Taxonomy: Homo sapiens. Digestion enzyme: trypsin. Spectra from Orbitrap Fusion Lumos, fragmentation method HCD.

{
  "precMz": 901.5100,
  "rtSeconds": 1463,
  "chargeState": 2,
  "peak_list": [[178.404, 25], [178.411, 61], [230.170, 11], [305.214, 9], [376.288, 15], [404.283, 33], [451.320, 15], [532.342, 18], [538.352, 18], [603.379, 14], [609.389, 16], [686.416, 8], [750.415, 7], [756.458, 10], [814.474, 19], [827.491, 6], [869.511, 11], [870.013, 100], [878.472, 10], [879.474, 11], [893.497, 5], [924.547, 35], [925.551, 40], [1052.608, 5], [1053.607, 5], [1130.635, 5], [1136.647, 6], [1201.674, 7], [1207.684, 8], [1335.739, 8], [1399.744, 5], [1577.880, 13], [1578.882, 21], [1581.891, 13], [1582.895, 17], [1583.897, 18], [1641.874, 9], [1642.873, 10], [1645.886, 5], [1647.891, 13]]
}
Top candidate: (tmtpro)-VQAM(ox)QPAFASK(tmtpro)
Confidence: 99%
Modified residues: a TMTpro tag on the N-terminus, oxidation on M4 and a TMTpro tag on K11; Chemical formula: C68[13C]14H134N16[15N]4O22S; Bond coverage: 10 of 10; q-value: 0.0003; Protein: E3 ubiquitin-protein ligase UBR5 (UBR5, O95071); Protein positions: 2405-2415; Taxon: Homo sapiens; Neutral mass: 1801.005 Da
Peak annotations:
y6 13C 925.551
y6 924.547
b1 404.283
b5-64 814.474
y2 538.352
b2 532.342
y3 609.389
y1 451.320
a1 376.288
b3 603.379
b5 13C 879.474
precursor-64^2 869.511
b5 878.472
y4 756.458
intact tag 305.214
b4-64 686.416
b4 750.415
y5 827.491
y7 13C 1053.607
y7 1052.608